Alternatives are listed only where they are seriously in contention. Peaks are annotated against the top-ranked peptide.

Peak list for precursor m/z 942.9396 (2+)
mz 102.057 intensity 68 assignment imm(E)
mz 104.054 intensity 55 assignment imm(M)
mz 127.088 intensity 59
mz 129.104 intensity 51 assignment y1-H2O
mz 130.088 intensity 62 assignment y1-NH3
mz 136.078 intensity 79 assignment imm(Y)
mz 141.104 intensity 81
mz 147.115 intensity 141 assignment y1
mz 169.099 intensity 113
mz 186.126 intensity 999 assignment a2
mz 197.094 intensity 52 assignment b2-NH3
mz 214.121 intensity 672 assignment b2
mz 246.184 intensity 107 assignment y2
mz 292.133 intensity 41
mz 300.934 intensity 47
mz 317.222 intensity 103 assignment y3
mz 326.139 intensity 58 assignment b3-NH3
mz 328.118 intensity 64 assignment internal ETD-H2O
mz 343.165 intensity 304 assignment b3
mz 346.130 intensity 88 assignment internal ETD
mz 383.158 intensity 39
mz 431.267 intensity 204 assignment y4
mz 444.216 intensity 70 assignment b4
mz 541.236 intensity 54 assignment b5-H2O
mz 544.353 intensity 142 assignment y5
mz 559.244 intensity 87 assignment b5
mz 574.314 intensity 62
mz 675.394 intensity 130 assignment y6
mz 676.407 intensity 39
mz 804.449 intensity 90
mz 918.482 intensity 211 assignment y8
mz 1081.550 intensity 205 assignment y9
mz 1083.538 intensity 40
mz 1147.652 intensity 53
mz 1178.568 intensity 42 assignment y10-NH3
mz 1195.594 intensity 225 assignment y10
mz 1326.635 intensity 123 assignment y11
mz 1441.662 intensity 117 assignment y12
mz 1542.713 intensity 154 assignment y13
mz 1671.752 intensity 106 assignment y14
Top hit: NVETDMNYNEMLNAVK, probability 99%
Modifications: none
Calculated mass: 1883.8393 Da
Error: +13.4 ppm
Bond coverage: 13 of 15
Precursor neutral mass: 1883.865 Da
Residues whose order the peaks leave open: N1-V2, N9-E10

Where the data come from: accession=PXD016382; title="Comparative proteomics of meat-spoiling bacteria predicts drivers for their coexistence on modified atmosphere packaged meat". Sample details: material: bacterial cells; medium: meat simulation medium; time: exponential growth phase. Cleaved with trypsin. Instrument used: Q Exactive HF-X. Fragmentation used: HCD.